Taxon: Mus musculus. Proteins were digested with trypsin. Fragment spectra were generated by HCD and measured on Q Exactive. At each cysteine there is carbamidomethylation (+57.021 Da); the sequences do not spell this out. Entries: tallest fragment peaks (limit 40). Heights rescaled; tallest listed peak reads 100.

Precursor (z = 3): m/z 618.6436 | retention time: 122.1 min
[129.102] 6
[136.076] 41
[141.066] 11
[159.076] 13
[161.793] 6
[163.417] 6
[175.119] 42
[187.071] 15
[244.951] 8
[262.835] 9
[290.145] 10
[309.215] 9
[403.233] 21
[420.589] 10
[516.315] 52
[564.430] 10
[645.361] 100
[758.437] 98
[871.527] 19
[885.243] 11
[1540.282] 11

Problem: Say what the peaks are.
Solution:
645.361 y5
758.437 y6
516.315 y4
175.119 y1
136.076 Y immonium
403.233 y3
871.527 y7
187.071 b2
159.076 a2
290.145 y2

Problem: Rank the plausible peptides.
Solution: GEESTTTNYLIELIDR - near certain, 99%

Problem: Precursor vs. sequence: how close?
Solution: The error is +1.9 ppm relative to the theoretical m/z of 618.6424.

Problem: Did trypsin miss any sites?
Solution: No.

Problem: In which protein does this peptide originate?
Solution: Disintegrin and metalloproteinase domain-containing protein 17 (Adam17, Q9Z0F8), residues 242 to 257.

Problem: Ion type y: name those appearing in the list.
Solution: y1, y2, y3, y4, y5, y6 and y7.